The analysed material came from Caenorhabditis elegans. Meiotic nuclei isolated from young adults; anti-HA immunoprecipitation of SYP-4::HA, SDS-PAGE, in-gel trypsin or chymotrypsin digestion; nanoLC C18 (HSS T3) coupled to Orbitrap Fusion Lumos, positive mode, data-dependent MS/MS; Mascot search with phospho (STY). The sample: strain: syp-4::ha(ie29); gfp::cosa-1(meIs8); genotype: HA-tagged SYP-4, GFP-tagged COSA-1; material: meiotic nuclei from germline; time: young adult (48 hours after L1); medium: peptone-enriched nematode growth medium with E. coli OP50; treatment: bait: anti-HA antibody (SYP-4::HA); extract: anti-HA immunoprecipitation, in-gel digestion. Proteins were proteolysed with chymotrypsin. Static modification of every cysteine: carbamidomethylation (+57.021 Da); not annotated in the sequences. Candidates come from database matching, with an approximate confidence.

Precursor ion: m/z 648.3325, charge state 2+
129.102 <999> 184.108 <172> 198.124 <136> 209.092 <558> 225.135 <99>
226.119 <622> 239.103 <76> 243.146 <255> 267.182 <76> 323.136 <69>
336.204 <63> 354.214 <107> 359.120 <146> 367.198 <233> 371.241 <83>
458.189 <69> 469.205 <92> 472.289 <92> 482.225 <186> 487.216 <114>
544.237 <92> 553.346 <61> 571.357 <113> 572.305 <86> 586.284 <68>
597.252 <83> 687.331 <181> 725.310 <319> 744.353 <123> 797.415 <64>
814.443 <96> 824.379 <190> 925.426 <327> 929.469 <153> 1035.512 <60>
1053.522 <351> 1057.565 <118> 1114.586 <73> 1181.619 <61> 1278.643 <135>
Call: NKKTVGADDKGY, 99%
Chemical formula: C55H90N16O20
Error: -1.0 ppm
Intensity explained: 57%
Protein: Cathepsin L-like (cpl-1, O45734)
Location: 220-231
Protein's organism: Caenorhabditis elegans
Measured neutral mass: 1294.650 Da
Order taken from the database: G6-A7
Assigned peaks: {"b(2)-H2O": 225.135, "b(2)-NH3": 226.119, "y(2)": 239.103, "b(2)": 243.146, "b(3)-NH3": 354.214, "GADD internal": 359.120, "y(3)": 367.198, "b(3)": 371.241, "b(4)": 472.289, "y(4)": 482.225, "b(5)-H2O": 553.346, "b(5)": 571.357, "y(5)": 597.252, "y(7)": 725.310, "b(8)-NH3": 797.415, "b(8)": 814.443, "y(8)": 824.379, "y(9)": 925.426, "b(9)": 929.469, "y(10)-H2O": 1035.512, "y(10)": 1053.522, "b(10)": 1057.565, "b(11)": 1114.586, "y(11)": 1181.619}